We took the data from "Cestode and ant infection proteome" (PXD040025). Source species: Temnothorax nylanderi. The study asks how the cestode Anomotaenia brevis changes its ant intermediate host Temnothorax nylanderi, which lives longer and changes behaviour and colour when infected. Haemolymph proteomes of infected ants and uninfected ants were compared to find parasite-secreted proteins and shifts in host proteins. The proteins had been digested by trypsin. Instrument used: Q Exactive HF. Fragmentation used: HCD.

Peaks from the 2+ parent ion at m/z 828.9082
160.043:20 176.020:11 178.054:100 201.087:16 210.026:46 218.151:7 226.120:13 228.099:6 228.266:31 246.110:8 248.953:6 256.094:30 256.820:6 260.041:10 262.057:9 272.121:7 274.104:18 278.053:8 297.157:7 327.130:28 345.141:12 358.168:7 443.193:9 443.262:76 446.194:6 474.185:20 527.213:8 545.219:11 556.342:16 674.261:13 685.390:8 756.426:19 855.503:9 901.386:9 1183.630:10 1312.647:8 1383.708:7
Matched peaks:
218.15: y2 +AK
443.26: y4 +PQ
556.34: y5 +L
685.39: y6 +E
756.43: y7 +A
855.50: y8 +V
1183.63: y11 +AEQ
1383.71: y13 +AE
274.10: b2 +[Carbamidomethyl]-DT
345.14: b3 +A
474.19: b4 +E
545.22: b5 +A
674.26: b6 +E
901.39: b8 +QV
256.09: b2-H2O
327.13: b3-H2O
527.21: b5-H2O
246.11: a2
201.09: internal AE
226.12: internal PQ
297.16: internal PQA
Candidate peptides:
  [Carbamidomethyl]-DTAEAEQVAELPQAK (70%)
Measured neutral mass: 1655.802 Da